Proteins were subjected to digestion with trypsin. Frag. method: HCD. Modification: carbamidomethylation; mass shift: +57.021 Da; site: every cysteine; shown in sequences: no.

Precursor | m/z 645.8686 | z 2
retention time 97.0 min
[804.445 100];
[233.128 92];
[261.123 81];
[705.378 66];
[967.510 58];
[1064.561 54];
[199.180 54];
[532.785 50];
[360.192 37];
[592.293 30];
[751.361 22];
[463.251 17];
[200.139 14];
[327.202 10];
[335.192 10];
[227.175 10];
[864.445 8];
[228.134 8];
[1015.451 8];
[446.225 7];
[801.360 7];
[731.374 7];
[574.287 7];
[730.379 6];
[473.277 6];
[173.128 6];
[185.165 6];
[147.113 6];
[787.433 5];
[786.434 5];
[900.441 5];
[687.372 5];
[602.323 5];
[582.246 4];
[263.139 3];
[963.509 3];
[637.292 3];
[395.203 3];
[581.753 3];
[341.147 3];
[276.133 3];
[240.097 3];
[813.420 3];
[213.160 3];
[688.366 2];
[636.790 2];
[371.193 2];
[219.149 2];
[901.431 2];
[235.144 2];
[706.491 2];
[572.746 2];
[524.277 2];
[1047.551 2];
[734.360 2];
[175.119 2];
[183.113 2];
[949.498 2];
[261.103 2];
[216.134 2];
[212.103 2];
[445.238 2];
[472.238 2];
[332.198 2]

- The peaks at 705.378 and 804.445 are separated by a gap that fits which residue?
  Observed 99.067, residue mass 99.068, matched to valine (V).

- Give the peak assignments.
  147.113: y1 +K
335.192: y3 +TS
463.251: y4 +Q
592.293: y5 +E
705.378: y6 +I
804.445: y7 +V
967.510: y8 +Y
1064.561: y9 +P
532.785: y9^2
227.175: b2 +LI
216.134: y2-H2O
445.238: y4-H2O
446.225: y4-NH3
574.287: y5-H2O
687.372: y6-H2O
786.434: y7-H2O
949.498: y8-H2O
199.180: a2
185.165: int VI-CO
213.160: int VI
233.128: int PY-CO
235.144: int YV-CO
261.123: int PY
263.139: int YV
360.192: int PYV
371.193: int IEQ
472.238: int IEQT
473.277: int IPYV
602.323: int PYVIE
730.379: int PYVIEQ

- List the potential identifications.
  {"LIPYVIEQTSK": 0.99}